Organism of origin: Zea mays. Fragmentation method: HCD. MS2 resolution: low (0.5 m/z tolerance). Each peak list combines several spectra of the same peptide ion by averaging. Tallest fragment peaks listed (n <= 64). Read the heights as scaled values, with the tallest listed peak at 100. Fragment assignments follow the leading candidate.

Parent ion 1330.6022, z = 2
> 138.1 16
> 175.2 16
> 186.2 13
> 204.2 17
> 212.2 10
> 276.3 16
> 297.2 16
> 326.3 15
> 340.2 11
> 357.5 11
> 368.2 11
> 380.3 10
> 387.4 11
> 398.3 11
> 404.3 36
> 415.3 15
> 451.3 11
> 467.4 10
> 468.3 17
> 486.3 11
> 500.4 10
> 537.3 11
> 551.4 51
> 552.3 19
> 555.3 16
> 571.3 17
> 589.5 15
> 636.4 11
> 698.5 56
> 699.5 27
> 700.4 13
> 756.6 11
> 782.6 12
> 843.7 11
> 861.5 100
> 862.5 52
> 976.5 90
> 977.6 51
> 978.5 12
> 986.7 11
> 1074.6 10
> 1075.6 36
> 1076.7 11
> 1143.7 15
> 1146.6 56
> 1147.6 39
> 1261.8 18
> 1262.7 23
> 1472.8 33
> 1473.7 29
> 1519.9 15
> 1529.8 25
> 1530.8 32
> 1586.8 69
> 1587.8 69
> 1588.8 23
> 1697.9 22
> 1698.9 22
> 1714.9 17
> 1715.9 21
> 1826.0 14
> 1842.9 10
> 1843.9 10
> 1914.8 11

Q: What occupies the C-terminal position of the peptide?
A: Arginine, written R.

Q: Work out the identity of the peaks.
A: 861.5: y6, 976.5: y7, 1586.8: y14, 1587.8: y14 M+1, 1146.6: y9, 698.5: y5, 862.5: y6 M+1, 977.6: y7 M+1, 551.4: y4, 1147.6: y9 M+1, 404.3: y3, 1075.6: y8, 1472.8: y12, 1473.7: y12 M+1, 699.5: y5 M+1, 1529.8: y13, 1698.9: y15-NH3 M+1, 1697.9: y15-NH3, 1715.9: y15 M+1, 552.3: y4 M+1, 1261.8: y10, 1714.9: y15, 468.3: b6-H2O, 175.2: y1, 276.3: y2, 555.3: b7-H2O, 415.3: b5, 326.3: b4-H2O, 1826.0: y16-NH3, 387.4: a5 or y3-NH3, 398.3: b5-NH3, 756.6: y13-H2O++, 486.3: b6, 1076.7: y8 M+1, 1074.6: b12, 212.2: b2-H2O, 1842.9: y16, 1843.9: y16 M+1

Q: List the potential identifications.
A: TQGGAASSSAQQGGPNDAVDYFFQTR (prob. 0.99)

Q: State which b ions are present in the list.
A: b5, b6 and b12.

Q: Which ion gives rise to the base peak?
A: Peak m/z 861.5 -> y6: the last 6 residues (YFFQTR), charge 1+.

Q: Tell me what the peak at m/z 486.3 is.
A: m/z 486.3 = b6; the first 6 residues (TQGGAA), charge 1+.